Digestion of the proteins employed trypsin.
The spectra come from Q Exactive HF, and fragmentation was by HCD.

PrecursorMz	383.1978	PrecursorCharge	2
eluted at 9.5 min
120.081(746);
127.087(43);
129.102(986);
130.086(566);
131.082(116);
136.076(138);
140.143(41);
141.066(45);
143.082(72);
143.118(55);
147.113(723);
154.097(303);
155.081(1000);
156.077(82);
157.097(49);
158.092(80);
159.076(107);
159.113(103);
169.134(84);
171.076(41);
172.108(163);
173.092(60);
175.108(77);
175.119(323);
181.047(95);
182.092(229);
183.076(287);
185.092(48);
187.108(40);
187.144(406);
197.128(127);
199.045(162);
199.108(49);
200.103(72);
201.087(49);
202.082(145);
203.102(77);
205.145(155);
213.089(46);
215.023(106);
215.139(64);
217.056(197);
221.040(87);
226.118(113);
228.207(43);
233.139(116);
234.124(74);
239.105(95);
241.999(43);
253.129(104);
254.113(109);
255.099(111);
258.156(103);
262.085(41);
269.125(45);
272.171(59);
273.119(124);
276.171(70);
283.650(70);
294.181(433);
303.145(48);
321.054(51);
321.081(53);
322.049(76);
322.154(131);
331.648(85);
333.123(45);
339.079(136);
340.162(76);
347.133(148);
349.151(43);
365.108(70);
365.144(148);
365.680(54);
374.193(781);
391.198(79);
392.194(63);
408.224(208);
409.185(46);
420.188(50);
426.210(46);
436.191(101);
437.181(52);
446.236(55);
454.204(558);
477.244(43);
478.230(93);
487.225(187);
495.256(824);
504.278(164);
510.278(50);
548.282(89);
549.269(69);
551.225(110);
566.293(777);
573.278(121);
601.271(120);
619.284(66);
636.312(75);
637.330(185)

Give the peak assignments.
147.113 is y1, 294.181 is y2, 408.224 is y3, 495.256 is y4, 566.293 is y5, 283.650 is y5²⁺, 637.330 is y6, 200.103 is b2, 619.284 is b6, 129.102 is y1-H2O, 130.086 is y1-NH3, 276.171 is y2-H2O, 391.198 is y3-NH3, 477.244 is y4-H2O, 478.230 is y4-NH3, 548.282 is y5-H2O, 549.269 is y5-NH3, 182.092 is b2-H2O, 183.076 is b2-NH3, 253.129 is b3-H2O, 254.113 is b3-NH3, 340.162 is b4-H2O, 454.204 is b5-H2O, 601.271 is b6-H2O, 172.108 is a2, 374.193 is p-H2O²⁺, 131.082 is AS-CO internal, 141.066 is AS-H2O internal, 143.082 is AA internal, 159.076 is AS internal, 202.082 is SN internal, 273.119 is ASN internal, 349.151 is SNF internal, 420.188 is ASNF internal, 120.081 is Imm-F

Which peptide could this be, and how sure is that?
QAASNFK, near certain